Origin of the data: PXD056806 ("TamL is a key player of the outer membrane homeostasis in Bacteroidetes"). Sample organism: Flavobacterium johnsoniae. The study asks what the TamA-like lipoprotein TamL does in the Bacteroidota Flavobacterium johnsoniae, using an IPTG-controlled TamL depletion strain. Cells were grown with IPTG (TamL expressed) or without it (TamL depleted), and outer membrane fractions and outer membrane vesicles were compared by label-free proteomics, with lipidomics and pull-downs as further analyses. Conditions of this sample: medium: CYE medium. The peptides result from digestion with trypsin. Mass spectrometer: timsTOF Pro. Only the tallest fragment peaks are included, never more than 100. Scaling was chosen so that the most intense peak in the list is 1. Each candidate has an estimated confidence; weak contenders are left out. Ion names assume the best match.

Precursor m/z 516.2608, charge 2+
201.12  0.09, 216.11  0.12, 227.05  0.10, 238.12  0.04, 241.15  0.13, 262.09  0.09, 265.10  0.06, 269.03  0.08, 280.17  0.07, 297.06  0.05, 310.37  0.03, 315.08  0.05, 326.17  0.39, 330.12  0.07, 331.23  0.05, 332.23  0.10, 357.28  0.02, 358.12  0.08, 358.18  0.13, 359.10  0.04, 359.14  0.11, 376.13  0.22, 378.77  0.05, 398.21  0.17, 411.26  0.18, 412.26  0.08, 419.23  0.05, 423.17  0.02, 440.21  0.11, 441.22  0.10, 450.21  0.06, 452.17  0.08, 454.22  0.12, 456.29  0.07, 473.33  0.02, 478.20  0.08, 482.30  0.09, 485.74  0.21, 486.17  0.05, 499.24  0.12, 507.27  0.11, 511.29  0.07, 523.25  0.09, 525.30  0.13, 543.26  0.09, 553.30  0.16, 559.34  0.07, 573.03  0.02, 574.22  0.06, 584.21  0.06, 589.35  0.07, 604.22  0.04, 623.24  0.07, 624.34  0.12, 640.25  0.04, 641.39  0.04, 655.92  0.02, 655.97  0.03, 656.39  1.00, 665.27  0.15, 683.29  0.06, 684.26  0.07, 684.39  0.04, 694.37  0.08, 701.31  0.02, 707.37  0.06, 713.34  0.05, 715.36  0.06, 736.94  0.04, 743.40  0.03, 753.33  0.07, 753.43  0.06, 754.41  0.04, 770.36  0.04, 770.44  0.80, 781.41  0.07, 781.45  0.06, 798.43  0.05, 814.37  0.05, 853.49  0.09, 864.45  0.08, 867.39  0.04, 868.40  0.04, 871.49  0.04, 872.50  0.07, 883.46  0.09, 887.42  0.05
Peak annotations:
331.23: y3
559.34: y5
656.39: y6
770.44: y7
871.49: y8
262.09: b2
376.13: b3
814.37: b7
201.12: y2-NH3
753.43: y7-NH3
853.49: y8-H2O
358.12: b3-H2O
359.10: b3-NH3
584.21: b5-H2O
683.29: b6-H2O
684.26: b6-NH3
867.39: b8-H2O
868.40: b8-NH3
507.27: precursor-H2O²⁺
326.17: int(PEV)
Best hit: C[Carbamidomethyl]TNPEVIAK
Probability correct: 0.99
Other candidates: none close
Mods: carbamidomethylation on C1; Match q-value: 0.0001; From protein: Probable malate:quinone oxidoreductase (mqo, A5FGX2); Neutral mass: 1030.507 Da